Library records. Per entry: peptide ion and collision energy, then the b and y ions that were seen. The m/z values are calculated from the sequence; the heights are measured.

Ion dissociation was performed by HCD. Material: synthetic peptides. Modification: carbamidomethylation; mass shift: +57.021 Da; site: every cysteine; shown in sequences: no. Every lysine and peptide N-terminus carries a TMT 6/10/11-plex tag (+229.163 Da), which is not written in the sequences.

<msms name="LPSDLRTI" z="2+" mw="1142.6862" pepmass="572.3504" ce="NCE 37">
<masses>132.102 233.150 343.254 389.251 401.227 440.307 456.279 502.335 506.803 527.339 617.362 642.366 704.394 755.450 801.446</masses>
<heights>0.02 0.07 0.54 0.22 0.01 0.01 0.11 1.00 0.02 0.02 0.01 0.82 0.01 0.05 0.36</heights>
<assignment>"y1" "y2" "b1" "y3" "y7^2" "b2" "b6^2" "y4" "b7^2" "b3" "y5" "b4" "y6" "b5" "y7"</assignment>
</msms>

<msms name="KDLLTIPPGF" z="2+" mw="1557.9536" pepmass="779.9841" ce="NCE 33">
<masses>223.108 320.160 417.213 515.339 571.881 587.428 620.407 702.455 815.539 928.623 1029.671 1142.755</masses>
<heights>0.01 0.23 1.00 0.26 0.21 0.02 0.06 0.04 0.02 0.05 0.15 0.13</heights>
<assignment>"y2" "y3" "y4" "b5^2" "b6^2" "b1" "b7^2" "b2" "b3" "b4" "b5" "b6"</assignment>
</msms>

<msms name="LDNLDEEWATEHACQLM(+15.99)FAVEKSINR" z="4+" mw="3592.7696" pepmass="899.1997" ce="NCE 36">
<masses>175.119 289.162 343.254 423.772 458.281 488.293 489.278 537.827 572.324 573.346 646.880 683.691 685.408 720.398 760.387 776.940 784.066 800.435 841.897 846.093 846.536 920.984 929.478 956.503 957.430 975.578 1021.460 1025.032 1058.520 1074.647 1089.553 1140.077 1145.684 1175.596 1244.600 1315.637 1416.684 1545.727</masses>
<heights>0.13 0.04 0.10 0.06 0.14 0.03 0.05 0.05 0.10 0.06 0.08 0.10 0.16 0.05 0.05 0.04 0.04 0.39 0.10 0.04 0.03 0.14 0.30 0.29 0.09 0.06 0.10 0.18 1.00 0.04 0.08 0.13 0.06 0.10 0.13 0.13 0.05 0.12</heights>
<assignment>"y1" "y2" "b1" "y5^2" "b2" "y6^2" "y4" "y7^2" "b3" "y8^2" "y9^2" "y15^3" "b4" "y10^2" "y17^3" "y11^2" "y18^3" "b5" "b12^2" "y19^3" "y5" "y13^2" "b6" "y14^2" "b14^2" "y6" "b15^2" "y15^2" "b7" "y7" "y16^2" "y17^2" "y8" "y18^2" "b8" "b9" "b10" "b11"</assignment>
</msms>

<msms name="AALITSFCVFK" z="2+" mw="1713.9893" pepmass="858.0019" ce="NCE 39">
<masses>301.207 372.244 376.276 485.328 523.344 598.413 622.413 699.460 782.443 786.492 929.512 933.561 1016.544 1093.591 1117.591 1192.660 1230.675 1339.728 1343.760 1414.797</masses>
<heights>0.47 0.86 0.47 1.00 0.47 0.48 0.15 0.22 0.20 0.12 0.10 0.05 0.14 0.10 0.21 0.04 0.08 0.01 0.04 0.03</heights>
<assignment>"b1" "b2" "y1" "b3" "y2" "b4" "y3" "b5" "y4" "b6" "y5" "b7" "y6" "b8" "y7" "b9" "y8" "b10" "y9" "y10"</assignment>
</msms>

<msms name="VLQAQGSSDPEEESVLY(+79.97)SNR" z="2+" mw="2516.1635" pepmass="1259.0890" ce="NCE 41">
<masses>175.119 289.162 329.239 376.194 442.323 570.381 619.224 641.418 653.272 732.308 769.477 826.498 831.376 913.530 918.408 1000.562 1047.451 1115.589 1402.589</masses>
<heights>0.28 0.08 1.00 0.12 0.61 0.67 0.08 0.21 0.09 0.09 0.15 0.06 0.04 0.04 0.12 0.02 0.03 0.17 0.18</heights>
<assignment>"y1" "y2" "b1" "y3" "b2" "b3" "y4" "b4" "y10^2" "y5" "b5" "b6" "y6" "b7" "y7" "b8" "y8" "b9" "y11"</assignment>
</msms>

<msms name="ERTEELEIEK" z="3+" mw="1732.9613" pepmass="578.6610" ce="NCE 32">
<masses>258.161 308.684 309.705 359.213 373.206 376.276 437.727 494.269 505.318 515.314 558.790 615.332 618.402 679.854 688.385 745.404 747.445 860.529 874.447 987.531 989.572 1116.573 1118.614 1219.662 1229.657 1358.700</masses>
<heights>0.07 0.03 0.06 0.11 0.23 0.41 0.51 0.24 0.80 0.03 1.00 0.23 0.61 0.30 0.07 0.01 0.32 0.20 0.07 0.06 0.08 0.18 0.04 0.03 0.04 0.06</heights>
<assignment>"b2^2" "b3^2" "y3^2" "b1" "b4^2" "y1" "b5^2" "b6^2" "y2" "b2" "b7^2" "b8^2" "y3" "b9^2" "y9^2" "b4" "y4" "y5" "b5" "b6" "y6" "b7" "y7" "y8" "b8" "b9"</assignment>
</msms>

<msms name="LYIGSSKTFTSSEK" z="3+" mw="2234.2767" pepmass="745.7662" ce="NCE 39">
<masses>340.195 343.254 376.276 505.318 506.318 592.350 604.376 619.402 654.900 676.423 679.382 693.406 728.434 736.922 763.455 778.958 780.430 808.948 822.474 865.490 865.990 927.498 930.511 947.022 1028.546</masses>
<heights>0.42 1.00 0.63 0.17 0.77 0.25 0.22 0.29 0.14 0.09 0.28 0.11 0.23 0.14 0.08 0.11 0.40 0.45 0.11 0.28 0.25 0.17 0.06 0.38 0.15</heights>
<assignment>"y4^2" "b1" "y1" "y2" "b2" "y3" "b7^2" "b3" "b8^2" "b4" "y4" "y8^2" "b9^2" "y9^2" "b5" "b10^2" "y5" "y11^2" "b11^2" "y12^2" "b12^2" "y6" "b13^2" "y13^2" "y7"</assignment>
</msms>

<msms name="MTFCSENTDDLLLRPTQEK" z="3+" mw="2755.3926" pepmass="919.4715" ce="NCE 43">
<masses>253.163 361.211 376.276 416.242 462.258 494.293 505.318 609.327 633.377 663.919 721.432 734.425 769.357 829.470 831.477 856.389 985.432 987.578 1074.544 1099.475 1315.550 1430.577 1441.858 1657.932</masses>
<heights>0.18 1.00 0.78 0.04 0.74 0.04 0.26 0.34 0.22 0.54 0.29 0.20 0.39 0.05 0.94 0.19 0.27 0.06 0.07 0.12 0.12 0.23 0.10 0.04</heights>
<assignment>"y2^2" "b1" "y1" "y5^2" "b2" "y6^2" "y2" "b3" "y3" "y9^2" "y10^2" "y4" "b4" "y12^2" "y5" "b5" "b6" "y6" "y16^2" "b7" "b9" "b10" "y10" "y12"</assignment>
</msms>

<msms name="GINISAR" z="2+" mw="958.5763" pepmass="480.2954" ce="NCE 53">
<masses>175.119 246.156 287.192 333.188 400.276 446.272 514.319 560.315 627.403 673.399</masses>
<heights>0.85 0.15 0.70 0.10 0.65 0.05 1.00 0.03 0.05 0.01</heights>
<assignment>"y1" "y2" "b1" "y3" "b2" "y4" "b3" "y5" "b4" "y6"</assignment>
</msms>